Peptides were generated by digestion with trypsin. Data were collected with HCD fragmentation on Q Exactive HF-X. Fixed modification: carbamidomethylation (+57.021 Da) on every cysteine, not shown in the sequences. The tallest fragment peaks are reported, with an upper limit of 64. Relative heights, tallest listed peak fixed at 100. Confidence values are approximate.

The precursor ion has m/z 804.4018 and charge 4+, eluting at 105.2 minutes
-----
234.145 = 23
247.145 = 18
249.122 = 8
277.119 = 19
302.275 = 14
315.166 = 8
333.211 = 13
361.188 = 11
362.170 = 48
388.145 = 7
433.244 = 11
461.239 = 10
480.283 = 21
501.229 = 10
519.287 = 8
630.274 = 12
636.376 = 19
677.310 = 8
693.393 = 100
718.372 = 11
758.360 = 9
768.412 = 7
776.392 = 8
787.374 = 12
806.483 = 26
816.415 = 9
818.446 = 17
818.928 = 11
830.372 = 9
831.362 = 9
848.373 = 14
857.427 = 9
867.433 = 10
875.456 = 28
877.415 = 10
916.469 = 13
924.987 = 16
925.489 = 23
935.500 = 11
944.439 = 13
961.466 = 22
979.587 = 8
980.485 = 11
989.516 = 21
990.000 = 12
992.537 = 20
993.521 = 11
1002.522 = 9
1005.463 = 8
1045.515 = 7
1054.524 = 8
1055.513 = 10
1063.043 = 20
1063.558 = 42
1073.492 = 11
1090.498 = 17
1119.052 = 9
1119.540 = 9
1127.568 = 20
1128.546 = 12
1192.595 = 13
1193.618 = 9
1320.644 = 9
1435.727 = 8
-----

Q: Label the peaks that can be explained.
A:
y2: 234.145
b2: 247.145
int EF-CO: 249.122
int EF: 277.119
int VNT: 315.166
y3: 333.211
int GGVF: 361.188
b3: 362.170
int TDGN: 388.145
a4: 433.244
b4: 461.239
y4: 480.283
y6: 636.376
b6: 677.310
y7: 693.393
y14^2: 718.372
y8: 806.483
y16^2: 818.446
b8-H2O: 830.372
b8-NH3: 831.362
b8: 848.373
y17^2: 875.456
y18-NH3^2: 916.469
y18^2: 924.987
y18^2 isotope: 925.489
b9-NH3: 944.439
b9: 961.466
y19^2: 989.516
y10: 992.537
y20-NH3^2: 1054.524
y20^2: 1063.043
y11: 1063.558
b10-NH3: 1073.492
b10: 1090.498
y21-NH3^2: 1119.052
y21^2: 1127.568
y14: 1435.727

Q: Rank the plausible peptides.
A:
1. VFDVTDGNIEFEVNTVDKEAGEIGGVFVSK 99%

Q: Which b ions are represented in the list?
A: b2, b3, b4, b6, b8, b9 and b10.

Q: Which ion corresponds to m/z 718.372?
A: Identity of m/z 718.372: y14^2 - the last 14 residues (DKEAGEIGGVFVSK), charge 2+.